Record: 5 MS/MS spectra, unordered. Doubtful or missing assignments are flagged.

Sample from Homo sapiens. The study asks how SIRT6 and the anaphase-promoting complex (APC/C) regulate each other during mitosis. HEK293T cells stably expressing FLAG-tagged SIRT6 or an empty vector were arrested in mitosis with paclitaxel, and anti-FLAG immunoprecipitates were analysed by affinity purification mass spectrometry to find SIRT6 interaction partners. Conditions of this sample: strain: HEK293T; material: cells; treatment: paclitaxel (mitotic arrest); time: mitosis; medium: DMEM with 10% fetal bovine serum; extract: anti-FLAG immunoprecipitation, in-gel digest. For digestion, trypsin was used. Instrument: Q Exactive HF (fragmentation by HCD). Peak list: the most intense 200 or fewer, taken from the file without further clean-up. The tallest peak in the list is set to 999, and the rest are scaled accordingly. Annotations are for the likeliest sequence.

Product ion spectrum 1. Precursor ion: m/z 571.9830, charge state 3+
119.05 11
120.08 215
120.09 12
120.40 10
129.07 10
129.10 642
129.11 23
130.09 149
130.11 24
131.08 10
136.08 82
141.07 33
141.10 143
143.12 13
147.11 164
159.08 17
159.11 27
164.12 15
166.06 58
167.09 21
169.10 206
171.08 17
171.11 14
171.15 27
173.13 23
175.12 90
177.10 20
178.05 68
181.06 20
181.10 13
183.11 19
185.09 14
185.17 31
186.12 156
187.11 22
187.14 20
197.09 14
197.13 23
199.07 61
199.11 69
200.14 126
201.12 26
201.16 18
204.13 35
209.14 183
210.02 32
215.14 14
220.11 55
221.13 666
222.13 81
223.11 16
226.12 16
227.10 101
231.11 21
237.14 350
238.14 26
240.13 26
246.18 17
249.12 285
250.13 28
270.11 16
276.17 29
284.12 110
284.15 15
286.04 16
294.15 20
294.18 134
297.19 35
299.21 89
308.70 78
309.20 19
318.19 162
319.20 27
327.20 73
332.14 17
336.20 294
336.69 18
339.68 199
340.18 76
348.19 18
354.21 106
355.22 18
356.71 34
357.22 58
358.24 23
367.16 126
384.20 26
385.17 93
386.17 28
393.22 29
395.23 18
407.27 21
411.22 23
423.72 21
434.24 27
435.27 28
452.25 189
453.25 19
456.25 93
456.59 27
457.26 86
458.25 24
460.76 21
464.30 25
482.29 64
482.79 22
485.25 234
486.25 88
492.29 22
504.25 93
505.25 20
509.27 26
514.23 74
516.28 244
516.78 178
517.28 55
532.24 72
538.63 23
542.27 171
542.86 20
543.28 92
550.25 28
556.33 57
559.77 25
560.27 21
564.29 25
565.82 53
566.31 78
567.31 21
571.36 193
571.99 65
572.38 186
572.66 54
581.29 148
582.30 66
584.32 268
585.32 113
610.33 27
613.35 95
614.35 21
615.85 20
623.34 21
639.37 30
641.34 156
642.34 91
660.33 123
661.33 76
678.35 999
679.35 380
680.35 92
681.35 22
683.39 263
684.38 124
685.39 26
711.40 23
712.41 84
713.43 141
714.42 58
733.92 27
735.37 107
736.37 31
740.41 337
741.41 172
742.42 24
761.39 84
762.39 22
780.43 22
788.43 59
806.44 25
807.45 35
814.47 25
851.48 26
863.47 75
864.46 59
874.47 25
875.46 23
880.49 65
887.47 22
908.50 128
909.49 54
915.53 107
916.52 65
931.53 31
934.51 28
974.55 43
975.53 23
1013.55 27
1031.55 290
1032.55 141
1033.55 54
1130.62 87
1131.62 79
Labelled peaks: 120.08 = imm. F, 129.10 = y1-H2O, 130.09 = y1-NH3, 130.11 = y1-H2O isotope, 131.08 = GT-CO internal, 141.07 = GT-H2O internal, 141.10 = PA-CO internal, 147.11 = y1, 159.08 = GT internal, 169.10 = PA internal, 197.13 = VP internal, 199.11 = PE-CO internal, 209.14 = VH-CO internal, 221.13 = a2, 222.13 = a2 isotope, 227.10 = PE internal, 231.11 = b2-H2O, 237.14 = VH internal, 238.14 = VH internal isotope, 249.12 = b2, 250.13 = b2 isotope, 276.17 = y2-H2O, 284.12 = PEG internal, 294.18 = y2, 336.20 = VHV internal, 339.68 = y6^2+, 340.18 = y6^2+ isotope, 348.19 = b3, 354.21 = PAK[Carbamidomethyl] internal, 355.22 = PAK[Carbamidomethyl] internal isotope, 384.20 = FVH internal, 385.17 = PEGT internal, 386.17 = PEGT internal isotope, 395.23 = y3, 423.72 = y7-NH3^2+, 434.24 = y4-H2O, 435.27 = VHVV internal, 452.25 = y4, 453.25 = y4 isotope, 456.25 = y12^3+, 456.59 = y12^3+ isotope, 457.26 = a4, 485.25 = b4, 486.25 = b4 isotope, 516.28 = y9^2+, 516.78 = y9^2+ isotope, 517.28 = y9^2+ 2nd isotope, 532.24 = PEGTF internal, 556.33 = a5, 565.82 = y10^2+, 566.31 = parent-NH3^3+, 581.29 = y5, 582.30 = y5 isotope, 584.32 = b5, 585.32 = b5 isotope, 623.34 = b11-NH3^2+, 660.33 = y6-H2O, 661.33 = y6-H2O isotope, 678.35 = y6, 679.35 = y6 isotope, 680.35 = y6 2nd isotope, 681.35 = y6 3rd isotope, 683.39 = b6, 684.38 = b6 isotope, 685.39 = b6 2nd isotope, 780.43 = b7, 851.48 = b8, 863.47 = y7, 1013.55 = y9-H2O, 1031.55 = y9, 1130.62 = y10, 1131.62 = y10 isotope
Best hit: TFVHVVPAK[Carbamidomethyl]PEGTFK
Chance of being right: 70%

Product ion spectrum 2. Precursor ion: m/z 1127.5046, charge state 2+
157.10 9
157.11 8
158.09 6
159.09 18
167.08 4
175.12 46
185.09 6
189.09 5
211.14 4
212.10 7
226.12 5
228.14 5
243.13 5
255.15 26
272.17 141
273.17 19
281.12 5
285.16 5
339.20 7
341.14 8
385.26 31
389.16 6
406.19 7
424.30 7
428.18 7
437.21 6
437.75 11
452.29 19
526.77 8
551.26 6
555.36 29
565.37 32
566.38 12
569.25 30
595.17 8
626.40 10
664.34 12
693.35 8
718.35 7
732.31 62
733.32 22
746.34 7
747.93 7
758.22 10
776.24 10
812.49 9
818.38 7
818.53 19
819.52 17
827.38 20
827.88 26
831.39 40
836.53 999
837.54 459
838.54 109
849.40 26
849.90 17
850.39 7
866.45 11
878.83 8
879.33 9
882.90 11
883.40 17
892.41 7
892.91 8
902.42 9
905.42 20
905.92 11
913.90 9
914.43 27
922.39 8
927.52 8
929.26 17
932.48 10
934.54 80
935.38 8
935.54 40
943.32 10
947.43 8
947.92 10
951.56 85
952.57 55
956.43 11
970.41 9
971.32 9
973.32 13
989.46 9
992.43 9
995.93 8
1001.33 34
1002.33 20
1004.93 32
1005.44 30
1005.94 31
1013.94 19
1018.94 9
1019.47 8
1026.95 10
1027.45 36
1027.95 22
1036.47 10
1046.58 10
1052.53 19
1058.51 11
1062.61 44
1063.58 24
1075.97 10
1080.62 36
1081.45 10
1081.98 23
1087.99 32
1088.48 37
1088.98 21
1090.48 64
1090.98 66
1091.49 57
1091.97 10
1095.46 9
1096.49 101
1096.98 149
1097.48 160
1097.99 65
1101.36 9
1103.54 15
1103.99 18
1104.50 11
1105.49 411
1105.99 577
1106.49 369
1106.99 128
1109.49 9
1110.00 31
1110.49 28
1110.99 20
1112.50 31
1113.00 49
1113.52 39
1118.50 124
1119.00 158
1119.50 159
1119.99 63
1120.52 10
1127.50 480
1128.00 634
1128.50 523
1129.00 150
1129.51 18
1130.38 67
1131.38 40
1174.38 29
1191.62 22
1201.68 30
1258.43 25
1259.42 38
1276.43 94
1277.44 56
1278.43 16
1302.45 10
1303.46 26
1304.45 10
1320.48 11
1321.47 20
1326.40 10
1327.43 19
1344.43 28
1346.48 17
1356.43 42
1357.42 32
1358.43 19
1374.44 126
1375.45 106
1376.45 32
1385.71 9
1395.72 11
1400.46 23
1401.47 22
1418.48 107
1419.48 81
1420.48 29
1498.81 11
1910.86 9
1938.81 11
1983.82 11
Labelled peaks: 157.10 = a2, 157.11 = y1-H2O, 158.09 = y1-NH3, 159.09 = imm. W, 167.08 = b2-H2O, 175.12 = y1, 185.09 = b2, 211.14 = PL internal, 212.10 = PN internal, 255.15 = y2-NH3, 272.17 = y2, 273.17 = y2 isotope, 281.12 = b3-H2O, 339.20 = PLAG internal, 341.14 = PNE internal, 385.26 = y3, 428.18 = b4, 452.29 = PLAGI internal, 555.36 = y5, 565.37 = PLAGII internal, 566.38 = PLAGII internal isotope, 595.17 = b5, 626.40 = y6, 758.22 = b6, 819.52 = y8-NH3, 836.53 = y8, 837.54 = y8 isotope, 838.54 = y8 2nd isotope, 905.42 = y15-NH3^2+, 905.92 = y15-NH3^2+ isotope, 934.54 = y9-NH3, 935.54 = y9-NH3 isotope, 951.56 = y9, 952.57 = y9 isotope, 1026.95 = y17-NH3^2+, 1062.61 = y10-H2O, 1063.58 = y10-NH3, 1080.62 = y10, 1118.50 = parent-H2O^2+, 1119.00 = parent-H2O^2+ isotope, 1119.50 = parent-H2O^2+ 2nd isotope, 1127.50 = parent^2+, 1128.00 = parent^2+ isotope, 1128.50 = parent^2+ 2nd isotope, 1129.00 = parent^2+ 3rd isotope, 1191.62 = y11-H2O, 1395.72 = y12, 1400.46 = b11-H2O, 1401.47 = b11-H2O isotope, 1418.48 = b11, 1419.48 = b11 isotope, 1420.48 = b11 2nd isotope
Best hit: SPNEEYTWEEDPLAGIIPR and a calcium ion in place of two protons (+37.947 Da), position not fixed by the fragments
Chance of being right: 90%

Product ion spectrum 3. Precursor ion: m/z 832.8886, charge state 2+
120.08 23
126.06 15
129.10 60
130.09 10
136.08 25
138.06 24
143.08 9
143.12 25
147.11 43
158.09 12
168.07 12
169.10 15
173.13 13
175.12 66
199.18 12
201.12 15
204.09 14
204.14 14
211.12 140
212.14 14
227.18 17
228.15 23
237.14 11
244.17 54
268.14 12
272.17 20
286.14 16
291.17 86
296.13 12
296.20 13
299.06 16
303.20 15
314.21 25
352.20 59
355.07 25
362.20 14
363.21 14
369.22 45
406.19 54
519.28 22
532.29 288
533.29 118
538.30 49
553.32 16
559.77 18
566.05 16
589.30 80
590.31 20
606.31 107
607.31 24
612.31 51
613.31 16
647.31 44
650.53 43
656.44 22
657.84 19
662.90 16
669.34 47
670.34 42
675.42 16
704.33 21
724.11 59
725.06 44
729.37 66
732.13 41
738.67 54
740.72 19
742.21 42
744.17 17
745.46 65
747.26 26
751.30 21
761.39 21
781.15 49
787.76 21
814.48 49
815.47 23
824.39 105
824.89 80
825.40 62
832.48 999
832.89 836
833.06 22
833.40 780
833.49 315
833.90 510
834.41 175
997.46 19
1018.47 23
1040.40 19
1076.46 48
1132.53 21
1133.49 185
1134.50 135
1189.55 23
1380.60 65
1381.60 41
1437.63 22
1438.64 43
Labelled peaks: 120.08 = imm. F, 136.08 = imm. Y, 158.09 = y1-NH3, 175.12 = y1, 211.12 = b2-NH3, 228.15 = b2, 272.17 = y2, 352.20 = y3-NH3, 369.22 = y3, 532.29 = y4, 533.29 = y4 isotope, 612.31 = b6, 647.31 = y5, 832.89 = parent^2+, 833.40 = parent^2+ isotope, 833.90 = parent^2+ 2nd isotope, 1018.47 = b9, 1133.49 = b10, 1134.50 = b10 isotope, 1437.63 = y12
Best hit: ARPATDSFD[Carbamidomethyl]DYPPR
Chance of being right: 45%
Also possible: ARPATD[Carbamidomethyl]SFDDYPPR 20%
Localization is not certain.

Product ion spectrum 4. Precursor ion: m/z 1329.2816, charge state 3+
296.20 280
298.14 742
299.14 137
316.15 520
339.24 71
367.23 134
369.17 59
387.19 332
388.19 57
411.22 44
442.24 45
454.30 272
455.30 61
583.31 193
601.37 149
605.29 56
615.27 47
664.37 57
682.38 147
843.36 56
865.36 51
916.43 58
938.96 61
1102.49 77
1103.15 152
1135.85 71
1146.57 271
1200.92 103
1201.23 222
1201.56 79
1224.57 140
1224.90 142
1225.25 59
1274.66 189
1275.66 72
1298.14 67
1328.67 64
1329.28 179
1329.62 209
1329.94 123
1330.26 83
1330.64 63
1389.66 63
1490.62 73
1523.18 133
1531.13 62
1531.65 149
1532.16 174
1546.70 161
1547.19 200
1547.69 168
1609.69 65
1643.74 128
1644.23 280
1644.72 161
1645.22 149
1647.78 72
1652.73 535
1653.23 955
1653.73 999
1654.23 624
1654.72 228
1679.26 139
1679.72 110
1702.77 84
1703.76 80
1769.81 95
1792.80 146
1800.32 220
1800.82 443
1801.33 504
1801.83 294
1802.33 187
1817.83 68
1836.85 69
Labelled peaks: 296.20 = PVV internal, 298.14 = b3-H2O, 299.14 = b3-H2O isotope, 316.15 = b3, 339.24 = y3-H2O, 367.23 = VAPV internal, 369.17 = b4-H2O, 387.19 = b4, 388.19 = b4 isotope, 411.22 = VVPD internal, 454.30 = y4, 583.31 = b6, 601.37 = y5, 664.37 = b7-H2O, 682.38 = b7, 1146.57 = y10, 1274.66 = y11, 1275.66 = y11 isotope, 1329.28 = parent^3+, 1329.62 = parent^3+ isotope, 1329.94 = parent^3+ 2nd isotope, 1643.74 = y29-H2O^2+, 1647.78 = b16, 1652.73 = y29^2+, 1653.23 = y29^2+ isotope, 1653.73 = y29^2+ 2nd isotope, 1654.23 = y29^2+ 3rd isotope, 1800.32 = y32^2+, 1800.82 = y32^2+ isotope, 1801.33 = y32^2+ 2nd isotope, 1801.83 = y32^2+ 3rd isotope
Best hit: DTVAPVVPDLSSDIDTSNFDDLEEDKGEEETFPIPK and a sodium ion in place of a proton (+21.982 Da), position not fixed by the fragments
Chance of being right: 40%

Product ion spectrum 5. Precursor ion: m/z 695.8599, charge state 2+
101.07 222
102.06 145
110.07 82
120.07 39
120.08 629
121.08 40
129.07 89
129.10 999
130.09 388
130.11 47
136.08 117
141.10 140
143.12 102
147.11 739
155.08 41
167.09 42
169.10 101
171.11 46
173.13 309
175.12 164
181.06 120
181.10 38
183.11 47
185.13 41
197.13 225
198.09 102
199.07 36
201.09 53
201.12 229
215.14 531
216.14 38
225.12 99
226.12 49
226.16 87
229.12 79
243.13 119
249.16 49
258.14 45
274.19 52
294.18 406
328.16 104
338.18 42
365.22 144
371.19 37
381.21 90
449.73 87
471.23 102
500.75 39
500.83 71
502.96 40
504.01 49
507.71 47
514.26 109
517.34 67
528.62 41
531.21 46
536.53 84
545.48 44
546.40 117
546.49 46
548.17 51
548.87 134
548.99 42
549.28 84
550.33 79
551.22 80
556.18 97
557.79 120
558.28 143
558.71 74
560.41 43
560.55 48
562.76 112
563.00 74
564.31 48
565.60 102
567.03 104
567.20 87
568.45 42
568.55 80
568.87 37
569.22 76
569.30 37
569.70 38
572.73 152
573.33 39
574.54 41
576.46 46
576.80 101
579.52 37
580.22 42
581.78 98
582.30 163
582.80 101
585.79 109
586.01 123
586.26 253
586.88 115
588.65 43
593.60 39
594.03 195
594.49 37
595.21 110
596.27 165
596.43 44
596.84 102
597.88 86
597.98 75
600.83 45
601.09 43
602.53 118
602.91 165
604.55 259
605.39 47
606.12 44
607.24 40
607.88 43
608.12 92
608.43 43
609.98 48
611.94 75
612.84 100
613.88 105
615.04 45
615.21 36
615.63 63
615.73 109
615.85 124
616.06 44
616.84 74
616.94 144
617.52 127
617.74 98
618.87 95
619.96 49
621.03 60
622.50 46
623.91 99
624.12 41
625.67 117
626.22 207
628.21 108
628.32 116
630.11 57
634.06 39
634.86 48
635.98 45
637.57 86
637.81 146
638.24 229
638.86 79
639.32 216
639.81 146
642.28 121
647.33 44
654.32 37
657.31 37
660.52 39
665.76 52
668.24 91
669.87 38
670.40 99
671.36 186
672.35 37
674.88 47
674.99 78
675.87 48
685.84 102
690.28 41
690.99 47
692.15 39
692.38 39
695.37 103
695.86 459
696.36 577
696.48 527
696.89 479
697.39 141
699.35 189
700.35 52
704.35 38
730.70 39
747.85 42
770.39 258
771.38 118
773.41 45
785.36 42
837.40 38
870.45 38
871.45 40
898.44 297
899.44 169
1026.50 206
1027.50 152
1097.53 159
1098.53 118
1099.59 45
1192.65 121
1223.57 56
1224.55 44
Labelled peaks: no assignments
Best hit: unidentified